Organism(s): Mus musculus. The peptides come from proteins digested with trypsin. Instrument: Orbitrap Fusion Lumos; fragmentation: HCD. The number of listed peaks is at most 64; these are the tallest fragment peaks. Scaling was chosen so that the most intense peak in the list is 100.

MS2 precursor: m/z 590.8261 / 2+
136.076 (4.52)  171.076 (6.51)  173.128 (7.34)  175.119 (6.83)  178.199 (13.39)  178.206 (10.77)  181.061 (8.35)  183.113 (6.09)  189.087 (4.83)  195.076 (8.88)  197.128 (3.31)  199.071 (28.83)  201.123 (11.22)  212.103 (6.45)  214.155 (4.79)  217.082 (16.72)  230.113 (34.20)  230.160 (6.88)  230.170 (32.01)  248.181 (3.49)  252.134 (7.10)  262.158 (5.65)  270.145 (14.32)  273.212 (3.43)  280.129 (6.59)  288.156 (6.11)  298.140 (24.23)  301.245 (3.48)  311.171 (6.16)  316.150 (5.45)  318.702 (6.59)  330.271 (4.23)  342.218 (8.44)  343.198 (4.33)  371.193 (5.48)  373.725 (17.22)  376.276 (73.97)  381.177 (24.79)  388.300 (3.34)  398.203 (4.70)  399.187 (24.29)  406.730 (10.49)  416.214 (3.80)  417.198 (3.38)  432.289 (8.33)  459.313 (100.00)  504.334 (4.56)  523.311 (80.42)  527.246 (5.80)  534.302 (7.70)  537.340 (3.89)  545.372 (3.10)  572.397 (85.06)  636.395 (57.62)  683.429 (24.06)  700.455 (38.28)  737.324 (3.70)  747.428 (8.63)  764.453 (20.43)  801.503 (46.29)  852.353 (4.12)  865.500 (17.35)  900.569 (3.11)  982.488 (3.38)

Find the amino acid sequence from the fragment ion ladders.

The precursor sits at m/z 590.8261 with charge 2+, so the neutral mass is 1179.638 Da.

Reading the y ions from the C-terminus, with water plus a proton (19.018) as the start:
y1 376.276: +357.258 = K(+229.16)
y2 523.311: +147.035 = M(+15.99)
y3 636.395: +113.084 = L/I
y4 764.453: +128.058 = Q
y5 865.500: +101.047 = T
From the final y ion to the whole peptide (MH+): 315.14 = a gap of unknown composition

From a start of one proton (1.007), the b ions read from the N-terminal end:
b2 217.082: +216.075 = possibly D + T, or E + S
b3 316.150: +99.068 = V
b4 417.198: +101.048 = T

So far the sequence reads [gap 216.075]VTQLM(+15.99)K(+229.16), with masses in place of the unread parts. L stands for leucine or isoleucine, which have the same mass.

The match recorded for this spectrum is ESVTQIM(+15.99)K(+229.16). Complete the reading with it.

Gap 216.075 -> ES (216.075)
Peptide mass: 1179.637 Da (calculated).

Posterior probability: 0.99
Ions assigned: 189.087 (a2); 199.071 (b2-H2O); 217.082 (b2); 230.170 (intact tag); 288.156 (a3); 298.140 (b3-H2O); 316.150 (b3); 343.198 (TQI internal); 376.276 (y1); 399.187 (b4-H2O); 416.214 (SVTQ internal); 417.198 (b4); 459.313 (y2-CH4SO); 523.311 (y2); 527.246 (b5-H2O); 572.397 (y3-CH4SO); 636.395 (y3); 700.455 (y4-CH4SO); 747.428 (y4-NH3); 764.453 (y4); 801.503 (y5-CH4SO); 865.500 (y5); 900.569 (y6-CH4SO)